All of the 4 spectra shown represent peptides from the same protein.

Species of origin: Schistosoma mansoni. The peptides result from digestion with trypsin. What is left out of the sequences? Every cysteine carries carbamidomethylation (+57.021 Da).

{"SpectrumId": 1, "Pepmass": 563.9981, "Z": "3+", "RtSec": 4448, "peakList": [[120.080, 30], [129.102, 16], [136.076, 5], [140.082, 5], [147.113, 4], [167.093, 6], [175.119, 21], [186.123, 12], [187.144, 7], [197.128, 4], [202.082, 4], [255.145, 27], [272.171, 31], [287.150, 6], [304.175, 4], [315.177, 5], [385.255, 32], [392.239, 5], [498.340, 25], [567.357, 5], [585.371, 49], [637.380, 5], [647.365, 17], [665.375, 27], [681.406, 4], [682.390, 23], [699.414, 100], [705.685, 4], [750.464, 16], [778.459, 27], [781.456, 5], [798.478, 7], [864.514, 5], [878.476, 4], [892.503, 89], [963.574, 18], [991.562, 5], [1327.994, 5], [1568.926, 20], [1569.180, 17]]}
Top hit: FRFLTLNVNSLLPR (99%)
Peak labels:
ion	m/z
y6	699.414
b7	892.503
y5	585.371
y3	385.255
y2	272.171
immonium F	120.080
b6	778.459
y2-NH3	255.145
b5	665.375
y4	498.340
y6-NH3	682.390
y1	175.119
a8	963.574
b5-H2O	647.365
a6	750.464
y7	798.478
b2-NH3	287.150
y7-NH3	781.456
b8	991.562
y5-H2O	567.357
a5	637.380
b2	304.175
NS internal	202.082
y6-H2O	681.406

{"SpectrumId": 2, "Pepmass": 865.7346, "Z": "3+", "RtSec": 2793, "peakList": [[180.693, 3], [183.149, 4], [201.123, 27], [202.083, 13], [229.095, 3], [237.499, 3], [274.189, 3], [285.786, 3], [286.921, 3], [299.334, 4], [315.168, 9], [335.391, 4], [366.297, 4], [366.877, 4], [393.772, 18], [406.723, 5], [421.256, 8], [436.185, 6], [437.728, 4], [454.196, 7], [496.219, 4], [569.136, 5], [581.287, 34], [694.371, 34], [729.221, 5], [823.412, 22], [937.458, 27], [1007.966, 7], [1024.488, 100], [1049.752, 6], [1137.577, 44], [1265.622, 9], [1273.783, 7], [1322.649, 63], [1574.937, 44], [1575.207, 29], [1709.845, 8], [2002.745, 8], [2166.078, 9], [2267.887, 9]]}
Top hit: SLNSNGDNNNDKGQLSNELCFVR (99%)
Peak labels:
ion	m/z
y8	1024.488
y11	1322.649
y9	1137.577
y5	694.371
y4	581.287
b2	201.123
y7	937.458
y6	823.412
NS internal	202.083
y10	1265.622
b3	315.168
y3	421.256
b19(2+)	1007.966
y2	274.189
NN internal	229.095

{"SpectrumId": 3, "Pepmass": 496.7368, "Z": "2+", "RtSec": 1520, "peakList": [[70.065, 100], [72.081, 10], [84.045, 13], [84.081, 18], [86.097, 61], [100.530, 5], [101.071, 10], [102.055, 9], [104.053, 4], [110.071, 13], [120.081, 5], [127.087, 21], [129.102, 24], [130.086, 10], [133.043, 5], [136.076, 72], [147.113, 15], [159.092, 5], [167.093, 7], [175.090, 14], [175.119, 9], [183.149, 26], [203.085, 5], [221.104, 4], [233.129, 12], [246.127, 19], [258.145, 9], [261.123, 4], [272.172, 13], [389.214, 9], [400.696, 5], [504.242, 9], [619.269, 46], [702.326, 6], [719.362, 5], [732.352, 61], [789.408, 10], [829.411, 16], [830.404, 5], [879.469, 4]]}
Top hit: YPLDDNQK (99%)
Peak labels:
ion	m/z
immonium P	70.065
immonium Y	136.076
y6	732.352
immonium L/I	86.097
y5	619.269
y1-H2O	129.102
immonium K-NH3	84.081
y7	829.411
y1	147.113
immonium Q-NH3	84.045
a2	233.129
immonium Q	101.071
y1-NH3	130.086
y3	389.214
y2-NH3	258.145
y4	504.242
b2	261.123

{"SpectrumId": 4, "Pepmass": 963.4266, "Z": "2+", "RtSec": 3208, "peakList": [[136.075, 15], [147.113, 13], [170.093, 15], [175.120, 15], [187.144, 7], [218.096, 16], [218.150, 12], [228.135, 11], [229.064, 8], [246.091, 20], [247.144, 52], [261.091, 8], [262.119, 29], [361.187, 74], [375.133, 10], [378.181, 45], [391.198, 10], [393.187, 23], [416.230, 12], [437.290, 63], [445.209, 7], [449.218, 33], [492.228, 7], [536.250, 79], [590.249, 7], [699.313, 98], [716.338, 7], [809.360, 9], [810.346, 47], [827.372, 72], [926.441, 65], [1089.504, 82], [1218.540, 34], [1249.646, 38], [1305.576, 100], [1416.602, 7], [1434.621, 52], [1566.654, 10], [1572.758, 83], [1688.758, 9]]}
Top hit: VFNMESEYVQYSACAK (99%)
Peak labels:
ion	m/z
y11	1305.576
y6	699.313
y9	1089.504
y5	536.250
b3	361.187
y7	827.372
y8	926.441
y12	1434.621
b2	247.144
y7-NH3	810.346
y3	378.181
y10	1218.540
y4	449.218
FN internal	262.119
NM internal	246.091
NM-CO internal	218.096
immonium Y	136.075
y1	147.113
y2	218.150
VQ internal	228.135
NME internal	375.133
YVQ internal	391.198
y7-H2O	809.360
ME internal	261.091
y12-H2O	1416.602
b4	492.228

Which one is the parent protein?
Putative macroglobulin/complement (A0A3Q0KJ08).